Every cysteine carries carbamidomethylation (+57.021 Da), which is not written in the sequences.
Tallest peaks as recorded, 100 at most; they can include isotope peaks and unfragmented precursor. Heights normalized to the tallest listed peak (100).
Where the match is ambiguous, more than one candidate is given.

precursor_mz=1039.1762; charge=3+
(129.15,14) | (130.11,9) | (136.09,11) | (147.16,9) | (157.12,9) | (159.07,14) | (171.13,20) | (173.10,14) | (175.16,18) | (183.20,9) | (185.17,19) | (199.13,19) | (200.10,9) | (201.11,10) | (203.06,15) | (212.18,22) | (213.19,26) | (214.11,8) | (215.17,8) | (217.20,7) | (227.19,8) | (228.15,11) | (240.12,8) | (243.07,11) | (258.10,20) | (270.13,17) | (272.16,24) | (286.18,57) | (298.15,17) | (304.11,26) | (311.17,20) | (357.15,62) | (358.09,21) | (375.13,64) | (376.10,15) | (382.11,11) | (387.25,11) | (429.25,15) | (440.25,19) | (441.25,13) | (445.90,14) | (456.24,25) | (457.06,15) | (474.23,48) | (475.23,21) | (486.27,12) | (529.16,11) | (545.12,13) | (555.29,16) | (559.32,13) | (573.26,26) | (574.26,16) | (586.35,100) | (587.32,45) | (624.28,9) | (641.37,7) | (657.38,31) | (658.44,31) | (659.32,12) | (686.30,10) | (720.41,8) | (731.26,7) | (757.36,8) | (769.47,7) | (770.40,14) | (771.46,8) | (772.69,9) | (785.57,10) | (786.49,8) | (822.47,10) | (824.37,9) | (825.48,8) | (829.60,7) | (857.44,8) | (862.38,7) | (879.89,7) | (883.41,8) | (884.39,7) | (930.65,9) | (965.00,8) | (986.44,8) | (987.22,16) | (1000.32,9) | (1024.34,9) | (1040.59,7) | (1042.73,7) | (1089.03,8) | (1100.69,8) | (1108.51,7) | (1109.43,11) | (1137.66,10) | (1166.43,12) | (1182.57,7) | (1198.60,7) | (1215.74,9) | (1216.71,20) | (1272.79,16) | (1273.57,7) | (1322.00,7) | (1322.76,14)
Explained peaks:
- y1, 147.16
- y5, 586.35
- y6, 657.38
- y7, 770.40
- y11, 1198.60
- y17²⁺, 986.44
- y21²⁺, 1215.74
- b2, 203.06
- b3, 304.11
- b5, 474.23
- b6, 573.26
- b7, 686.30
- b8, 785.57
- y2-H2O, 258.10
- b3-H2O, 286.18
- b4-H2O, 357.15
- b5-H2O, 456.24
- b6-H2O, 555.29
- a2, 175.16
- b4 or y3, 375.13
- y17³⁺ or a7, 658.44
- y8 or b9-NH3, 883.41
- imm(Y), 136.09
- b4-H2O+i, 358.09
- b5+i, 475.23
- y5+i, 587.32
- y7+i, 771.46
Peptide candidates:
1. SDTAVVIVDMLNTYEHEDAELLAPNVEK: 80%
2. SDTAVVIVDMLNTYEHEDAELLAPVNEK: 20%
Neutral mass: 3114.507 Da

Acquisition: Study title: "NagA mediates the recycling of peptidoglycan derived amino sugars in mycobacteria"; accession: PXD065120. Taxonomy: Mycolicibacterium smegmatis. The sample: material: whole cells; medium: Middlebrook 7H9; time: mid-exponential phase (OD600 0.8); genotype: nagA deletion mutant. Peptides were generated by digestion with trypsin. Instrument | Orbitrap Fusion. Low-resolution MS/MS; allow 0.5 m/z on fragment masses.